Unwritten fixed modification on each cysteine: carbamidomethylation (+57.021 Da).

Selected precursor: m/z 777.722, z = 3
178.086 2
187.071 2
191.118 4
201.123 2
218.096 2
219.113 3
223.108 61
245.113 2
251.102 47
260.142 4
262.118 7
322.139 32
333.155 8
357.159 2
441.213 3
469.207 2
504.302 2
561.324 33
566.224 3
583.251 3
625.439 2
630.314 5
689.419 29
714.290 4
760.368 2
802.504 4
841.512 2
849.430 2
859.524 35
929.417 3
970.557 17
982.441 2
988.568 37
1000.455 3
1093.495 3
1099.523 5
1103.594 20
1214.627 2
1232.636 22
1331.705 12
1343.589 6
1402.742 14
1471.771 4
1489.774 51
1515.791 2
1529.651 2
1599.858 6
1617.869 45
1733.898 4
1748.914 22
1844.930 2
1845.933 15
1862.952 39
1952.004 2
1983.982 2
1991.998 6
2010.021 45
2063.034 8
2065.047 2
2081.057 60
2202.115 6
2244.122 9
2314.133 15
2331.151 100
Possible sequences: {"SYAFNMKSAVEDEGLKGK[+28.0313]ISE": "more likely than not, 75%"}
Observed mass: 2330.144 Da
Ion assignments:
internal EG	187.071
internal AF-CO	191.118
internal IS	201.123
internal AF	219.113
a2	223.108
b2	251.102
internal MK	260.142
internal FN	262.118
b3	322.139
internal AFN	333.155
a4	441.213
b4	469.207
y4	504.302
y5	561.324
b5-NH3	566.224
b5	583.251
y6	689.419
b6	714.290
y7	802.504
y8-H2O	841.512
y8	859.524
b8	929.417
y9-H2O	970.557
b9-H2O	982.441
y9	988.568
b9	1000.455
b10	1099.523
y10	1103.594
y11-H2O	1214.627
y11	1232.636
y12	1331.705
b12	1343.589
y13	1402.742
y14-H2O	1471.771
y14	1489.774
b14	1529.651
y15-H2O	1599.858
y15	1617.869
y16	1748.914
y17-H2O	1844.930
y17-NH3	1845.933
y17	1862.952
b18	1983.982
y18-H2O	1991.998
y18	2010.021
y19-H2O	2063.034
y19	2081.057
y20	2244.122
prec	2331.151

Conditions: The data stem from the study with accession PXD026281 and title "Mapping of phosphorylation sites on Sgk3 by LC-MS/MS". The sample was prepared from Homo sapiens. The study maps phosphorylation sites on recombinant human Sgk3 kinase purified from two expression hosts, insect Sf9 cells and human HEK 293T cells, to check stimulation loop, turn motif and hydrophobic motif phosphorylation. Each purified protein was digested with GluC and analysed by LC-MS/MS. Conditions of this sample: strain: HEK 293T cells (expression host); material: purified recombinant Sgk3 protein; extract: GluC digest. Digest: Glu-C. Tandem mass spectra were obtained on Q Exactive. The software merged each recognised isotope cluster into one peak at charge 1.